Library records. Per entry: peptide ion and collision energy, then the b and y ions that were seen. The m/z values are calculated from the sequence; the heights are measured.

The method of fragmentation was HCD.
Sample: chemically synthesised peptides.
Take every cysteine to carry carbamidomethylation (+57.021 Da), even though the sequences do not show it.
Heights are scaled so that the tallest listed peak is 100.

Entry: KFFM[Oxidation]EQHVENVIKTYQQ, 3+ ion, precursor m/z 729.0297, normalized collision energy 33
147.0764|100% <y1>; 275.1350|24% <y2>; 276.1707|16% <b2>; 423.2391|6% <b3>; 438.1983|8% <y3>; 482.7209|78% <b7²⁺>; 532.2551|22% <b8²⁺>; 539.2460|10% <y4>; 596.7764|29% <b9²⁺>; 653.7979|57% <b10²⁺>
667.3409|37% <y5>; 679.8568|4% <y11²⁺>; 699.3171|6% <b5>; 703.3321|53% <b11²⁺>; 759.8741|20% <b12²⁺>; 780.4250|27% <y6>; 827.3756|24% <b6>; 874.4454|8% <b14²⁺>; 879.4935|10% <y7>; 881.9250|4% <y14²⁺>
955.4593|8% <y15²⁺>; 955.9771|10% <b15²⁺>; 964.4346|18% <b7>; 993.5364|10% <y8>; 1020.0064|4% <b16²⁺>; 1028.9935|6% <y16²⁺>; 1122.5790|14% <y9>; 1221.6473|4% <y10>

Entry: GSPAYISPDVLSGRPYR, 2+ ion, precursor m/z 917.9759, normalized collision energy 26
175.1190|16% <y1>; 313.1506|25% <b4>; 435.2350|34% <y3>; 474.2747|16% <y8²⁺>; 476.2140|39% <b5>; 580.3146|28% <y10²⁺>; 589.2980|28% <b6>; 623.8306|32% <y11²⁺>; 676.3301|20% <b7>; 680.3726|13% <y12²⁺>
761.9042|21% <y13²⁺>; 845.9492|84% <y15²⁺>; 888.4098|26% <b9>; 947.5421|100% <y8>; 1159.6218|28% <y10>; 1246.6538|33% <y11>; 1359.7379|14% <y12>; 1400.7168|23% <b14>

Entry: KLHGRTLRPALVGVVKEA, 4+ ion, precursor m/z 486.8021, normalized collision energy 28
219.0975|17% <y2>; 347.1925|17% <y3>; 446.2609|17% <y4>; 448.2859|25% <b12³⁺>; 467.2930|17% <b13³⁺>; 500.3158|17% <b14³⁺>; 522.6544|8% <y15³⁺>; 533.3386|17% <b15³⁺>; 568.3407|75% <y16³⁺>; 602.3508|25% <y6>
606.0354|100% <y17³⁺>; 622.3909|33% <b11²⁺>; 671.9251|8% <b12²⁺>; 700.4359|50% <b13²⁺>; 701.4192|17% <y7>; 749.9701|92% <b14²⁺>; 799.5043|92% <b15²⁺>

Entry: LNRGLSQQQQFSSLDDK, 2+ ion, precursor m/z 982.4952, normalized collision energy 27
147.1128|24% <y1>; 262.1397|100% <y2>; 377.1667|44% <y3>; 384.2354|16% <b3>; 490.2508|12% <y4>; 554.3409|24% <b5>; 577.2828|34% <y5>; 641.3729|18% <b6>; 650.8415|8% <b11²⁺>; 664.3148|44% <y6>
769.4315|32% <b7>; 811.3832|30% <y7>; 851.9290|16% <b15²⁺>; 868.9318|12% <y15²⁺>; 897.4901|42% <b8>; 909.4424|32% <b16²⁺>; 925.9532|12% <y16²⁺>; 939.4418|14% <y8>; 1025.5487|34% <b9>; 1067.5004|14% <y9>
1153.6073|38% <b10>; 1195.5590|8% <y10>; 1300.6757|52% <b11>; 1387.7076|28% <b12>; 1410.6495|16% <y12>; 1474.7397|18% <b13>; 1580.7551|18% <y14>; 1587.8237|24% <b14>; 1702.8507|78% <b15>; 1817.8777|18% <b16>

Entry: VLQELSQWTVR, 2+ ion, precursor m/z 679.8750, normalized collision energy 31
175.1190|14% <y1>; 213.1598|24% <b2>; 274.1874|9% <y2>; 341.2183|18% <b3>; 345.1901|1% <y5²⁺>; 375.2350|20% <y3>; 388.7061|1% <y6²⁺>; 445.2481|2% <y7²⁺>; 470.2609|15% <b4>; 561.3143|33% <y4>
573.7988|5% <y9²⁺>; 583.3450|3% <b5>; 630.3408|2% <y10²⁺>; 689.3729|24% <y5>; 776.4050|100% <y6>; 889.4890|65% <y7>; 1018.5316|79% <y8>; 1146.5902|56% <y9>; 1259.6743|4% <y10>

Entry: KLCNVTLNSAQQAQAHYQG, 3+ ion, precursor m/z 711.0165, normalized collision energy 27
204.0979|6% <y2>; 358.6916|18% <b6²⁺>; 367.1612|14% <y3>; 402.2169|8% <b3>; 472.2551|15% <b8²⁺>; 504.2201|32% <y4>; 515.7711|67% <b9²⁺>; 551.2897|9% <b10²⁺>; 575.2573|38% <y5>; 615.3283|66% <b5>
679.3483|46% <b12²⁺>; 703.3158|44% <y6>; 714.8668|20% <b13²⁺>; 716.3760|40% <b6>; 774.3529|100% <y7>; 829.4600|63% <b7>; 902.4115|55% <y8>; 943.5030|37% <b8>; 964.4758|6% <b17²⁺>; 1030.4701|54% <y9>
1101.5721|44% <b10>; 1229.6307|16% <b11>

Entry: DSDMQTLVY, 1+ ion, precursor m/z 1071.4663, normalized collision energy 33
203.0663|10% <b2>; 281.1496|10% <y2>; 318.0932|100% <b3>; 449.1337|21% <b4>; 577.1923|10% <b5>; 678.2399|22% <b6>; 791.3240|7% <b7>

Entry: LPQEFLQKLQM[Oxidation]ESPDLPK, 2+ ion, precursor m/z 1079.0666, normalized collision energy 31
147.1128|10% <y1>; 211.1441|9% <b2>; 244.1656|100% <y2>; 339.2027|8% <b3>; 357.2496|39% <y3>; 468.2453|22% <b4>; 472.2766|3% <y4>; 569.3293|42% <y5>; 615.3137|33% <b5>; 656.3614|22% <y6>
728.3978|16% <b6>; 785.4039|9% <y7>; 794.9056|2% <b13²⁺>; 843.4320|1% <b14²⁺>; 845.4476|4% <y14²⁺>; 856.4564|19% <b7>; 900.9455|9% <b15²⁺>; 909.9689|3% <y15²⁺>; 932.4393|8% <y8>; 957.4875|4% <b16²⁺>
973.9982|4% <y16²⁺>; 984.5513|16% <b8>; 1022.5246|18% <y17²⁺>; 1060.4979|9% <y9>; 1097.6354|18% <b9>; 1173.5820|13% <y10>; 1225.6940|9% <b10>; 1301.6770|12% <y11>; 1372.7294|3% <b11>; 1429.7356|7% <y12>
1501.7720|3% <b12>; 1542.8196|5% <y13>; 1588.8040|4% <b13>; 1689.8881|1% <y14>; 1800.8837|1% <b15>; 1913.9678|1% <b16>

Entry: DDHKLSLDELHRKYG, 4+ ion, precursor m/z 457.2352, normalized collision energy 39
175.1044|7% <y4³⁺>; 231.0612|7% <b2>; 239.1026|23% <y2>; 330.6824|48% <y5²⁺>; 367.1976|19% <y3>; 368.1201|44% <b3>; 387.2245|33% <y6²⁺>; 451.7458|19% <y7²⁺>; 462.7247|10% <b8²⁺>; 496.2150|26% <b4>
509.2592|57% <y8²⁺>; 523.2987|52% <y4>; 565.8013|21% <y9²⁺>; 609.2991|34% <b5>; 660.3576|100% <y5>; 665.8593|5% <y11²⁺>; 696.3311|5% <b6>; 773.4417|37% <y6>; 902.4843|20% <y7>; 1017.5112|22% <y8>
1217.6273|5% <y10>

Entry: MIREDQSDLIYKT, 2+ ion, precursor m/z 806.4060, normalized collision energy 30
245.1318|2% <b2>; 248.1605|48% <y2>; 387.1842|2% <b6²⁺>; 401.2329|3% <b3>; 411.2238|34% <y3>; 488.2137|26% <b8²⁺>; 524.3079|4% <y4>; 544.7557|17% <b9²⁺>; 601.2977|5% <b10²⁺>; 637.3920|7% <y5>
645.3025|17% <b5>; 682.8294|1% <b11²⁺>; 746.8768|2% <b12²⁺>; 773.3610|3% <b6>; 860.3931|2% <b7>; 967.5095|3% <y8>; 975.4200|50% <b8>; 1088.5040|54% <b9>; 1201.5881|100% <b10>; 1364.6515|53% <b11>

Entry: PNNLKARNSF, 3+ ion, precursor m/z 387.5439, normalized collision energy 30
166.0863|41% <y1>; 212.1030|27% <b2>; 253.1183|8% <y2>; 326.1459|49% <b3>; 361.7008|7% <y6²⁺>; 418.2429|10% <y7²⁺>; 439.2299|7% <b4>; 454.7567|2% <b8²⁺>; 475.2643|15% <y8²⁺>; 498.2727|6% <b9²⁺>
523.2623|18% <y4>; 532.2858|41% <y9²⁺>; 594.2994|100% <y5>; 722.3944|45% <y6>; 835.4785|13% <y7>

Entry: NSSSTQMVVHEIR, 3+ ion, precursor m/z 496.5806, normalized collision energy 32
175.1190|18% <y1>; 202.0822|31% <b2>; 277.6559|25% <y4²⁺>; 288.2030|41% <y2>; 327.1901|13% <y5²⁺>; 376.7243|11% <y6²⁺>; 417.2456|29% <y3>; 442.2446|19% <y7²⁺>; 506.2738|18% <y8²⁺>; 554.3045|85% <y4>
556.7977|26% <y9²⁺>; 600.3137|27% <y10²⁺>; 643.8297|23% <y11²⁺>; 653.3729|100% <y5>; 687.3457|8% <y12²⁺>; 752.4413|73% <y6>; 883.4818|76% <y7>; 1011.5404|24% <y8>; 1112.5881|5% <y9>; 1199.6201|3% <y10>

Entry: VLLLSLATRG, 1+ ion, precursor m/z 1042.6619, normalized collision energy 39
213.1598|100% <b2>; 232.1404|6% <y2>; 326.2438|57% <b3>; 333.1881|7% <y3>; 404.2252|8% <y4>; 439.3279|7% <b4>; 517.3093|6% <y5>; 526.3599|9% <b5>; 604.3413|6% <y6>; 639.4440|3% <b6>
717.4254|2% <y7>; 830.5094|2% <y8>; 967.6299|4% <b9>